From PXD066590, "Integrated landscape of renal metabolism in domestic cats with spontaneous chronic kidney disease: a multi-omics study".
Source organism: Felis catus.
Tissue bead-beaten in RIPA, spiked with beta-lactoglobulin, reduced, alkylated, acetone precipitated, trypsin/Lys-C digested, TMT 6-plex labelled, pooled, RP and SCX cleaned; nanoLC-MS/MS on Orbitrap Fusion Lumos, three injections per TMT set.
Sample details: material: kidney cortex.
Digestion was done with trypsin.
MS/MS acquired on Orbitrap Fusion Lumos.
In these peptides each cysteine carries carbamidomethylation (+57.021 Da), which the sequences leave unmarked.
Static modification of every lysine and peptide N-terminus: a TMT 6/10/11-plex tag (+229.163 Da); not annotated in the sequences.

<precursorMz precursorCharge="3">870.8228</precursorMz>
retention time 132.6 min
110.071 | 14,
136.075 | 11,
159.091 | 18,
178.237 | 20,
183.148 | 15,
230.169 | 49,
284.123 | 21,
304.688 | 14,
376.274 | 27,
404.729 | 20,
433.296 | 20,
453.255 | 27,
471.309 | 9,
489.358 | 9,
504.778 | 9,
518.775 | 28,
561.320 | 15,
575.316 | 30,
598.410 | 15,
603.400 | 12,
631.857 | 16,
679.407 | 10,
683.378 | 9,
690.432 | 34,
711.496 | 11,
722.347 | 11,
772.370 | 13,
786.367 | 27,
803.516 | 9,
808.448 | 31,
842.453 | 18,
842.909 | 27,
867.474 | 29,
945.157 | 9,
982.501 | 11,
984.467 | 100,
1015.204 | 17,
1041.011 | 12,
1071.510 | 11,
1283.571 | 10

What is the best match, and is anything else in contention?
AVAHAEPMIILDSETISGIGK
ID confidence: 99%

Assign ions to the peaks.
110.071 imm. H; 230.169 cleaved tag; 304.688 b4^2+; 376.274 y1; 404.729 b6^2+; 433.296 y2; 453.255 b7^2+; 471.309 b3; 518.775 b8^2+; 575.316 b9^2+; 603.400 y4; 631.857 b10^2+; 679.407 b5; 683.378 internal PMIILD; 690.432 y5; 803.516 y6; 808.448 b6

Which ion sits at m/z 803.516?
Assignment for m/z 803.516: y6, i.e. the last 6 residues (ISGIGK), charge 1+.